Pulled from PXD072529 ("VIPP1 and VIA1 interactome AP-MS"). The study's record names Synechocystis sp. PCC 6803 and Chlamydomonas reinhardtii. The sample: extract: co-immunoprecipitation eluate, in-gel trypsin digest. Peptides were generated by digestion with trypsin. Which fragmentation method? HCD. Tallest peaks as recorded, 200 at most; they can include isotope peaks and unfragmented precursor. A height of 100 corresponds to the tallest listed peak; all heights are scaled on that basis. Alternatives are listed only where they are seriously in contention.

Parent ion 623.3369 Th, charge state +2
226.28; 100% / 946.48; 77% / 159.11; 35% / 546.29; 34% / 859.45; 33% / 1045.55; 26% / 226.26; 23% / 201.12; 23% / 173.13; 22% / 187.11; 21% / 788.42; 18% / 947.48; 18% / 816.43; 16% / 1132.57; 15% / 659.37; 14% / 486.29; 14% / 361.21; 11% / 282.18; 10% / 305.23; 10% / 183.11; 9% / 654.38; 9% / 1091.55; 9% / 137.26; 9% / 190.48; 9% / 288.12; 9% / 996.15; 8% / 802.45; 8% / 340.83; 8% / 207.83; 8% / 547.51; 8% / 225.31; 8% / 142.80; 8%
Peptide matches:
#1 LSVSAEIGQVDK (0.99)
Molecular formula: C53H92N14O20
Share of listed intensity explained: 59%
Bond coverage: 8 of 11
Organism: Chlamydomonas reinhardtii
Observed mass: 1244.659 Da
Peaks accounted for: internal-SV-CO 159.11; a2+ 173.13; b2-H2O+ 183.11; internal-SV 187.11; b2+ 201.12; b3-H2O+ 282.18; internal-SAE 288.12; y3+ 361.21; y5+ 546.29; y6+ 659.37; y7+ 788.42; y8+ 859.45; y9+ 946.48; y9+ isotope 947.48; y10+ 1045.55; y11+ 1132.57